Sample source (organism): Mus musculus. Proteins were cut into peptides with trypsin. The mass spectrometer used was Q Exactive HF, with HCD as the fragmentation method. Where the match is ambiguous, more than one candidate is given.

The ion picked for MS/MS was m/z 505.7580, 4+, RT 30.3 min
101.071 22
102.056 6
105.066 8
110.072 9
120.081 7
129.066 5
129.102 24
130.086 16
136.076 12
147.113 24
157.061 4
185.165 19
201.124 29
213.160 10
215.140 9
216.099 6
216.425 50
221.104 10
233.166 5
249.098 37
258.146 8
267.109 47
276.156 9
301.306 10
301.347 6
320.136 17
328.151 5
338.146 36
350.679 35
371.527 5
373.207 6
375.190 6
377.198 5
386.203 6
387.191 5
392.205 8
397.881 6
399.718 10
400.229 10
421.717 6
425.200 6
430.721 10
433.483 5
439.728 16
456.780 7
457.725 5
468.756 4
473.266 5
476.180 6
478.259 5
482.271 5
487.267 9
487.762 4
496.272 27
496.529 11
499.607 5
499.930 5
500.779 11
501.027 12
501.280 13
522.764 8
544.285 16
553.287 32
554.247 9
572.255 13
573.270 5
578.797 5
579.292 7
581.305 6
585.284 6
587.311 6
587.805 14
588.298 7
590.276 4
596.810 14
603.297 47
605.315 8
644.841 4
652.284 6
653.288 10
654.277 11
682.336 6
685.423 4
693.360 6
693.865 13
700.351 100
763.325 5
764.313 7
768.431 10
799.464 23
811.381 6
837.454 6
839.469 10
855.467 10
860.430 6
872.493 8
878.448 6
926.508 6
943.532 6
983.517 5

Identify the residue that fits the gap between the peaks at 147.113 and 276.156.
The interval measures 129.043 and matches glutamate (E), residue mass 129.043.

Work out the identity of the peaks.
147.113: y1
276.156: y2
603.297: y5
700.351: y6
350.679: y6^2
267.109: b2
338.146: b3
878.448: b8
439.728: b8^2
496.272: b9^2
553.287: b10^2
596.810: b11^2
129.102: y1-H2O
130.086: y1-NH3
258.146: y2-H2O
387.191: y3-H2O
585.284: y5-H2O
682.336: y6-H2O
811.381: y7-NH3
249.098: b2-H2O
320.136: b3-H2O
860.430: b8-H2O
430.721: b8-H2O^2
487.267: b9-H2O^2
544.285: b10-H2O^2
587.805: b11-H2O^2
588.298: b11-NH3^2
102.056: a1
201.124: SL internal
216.099: SQ internal
328.151: PTE internal
425.200: PPTE internal
554.247: PPTEE internal
101.071: Imm-Q
110.072: Imm-H

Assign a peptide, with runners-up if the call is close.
{"EHAPIRSSLNSQPPTEEK": "99%"}

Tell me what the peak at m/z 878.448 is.
It is b8 at m/z 878.448: the first 8 residues (EHAPIRSS), charge 1+.

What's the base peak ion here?
It is y6 at m/z 700.351: the last 6 residues (PPTEEK), charge 1+.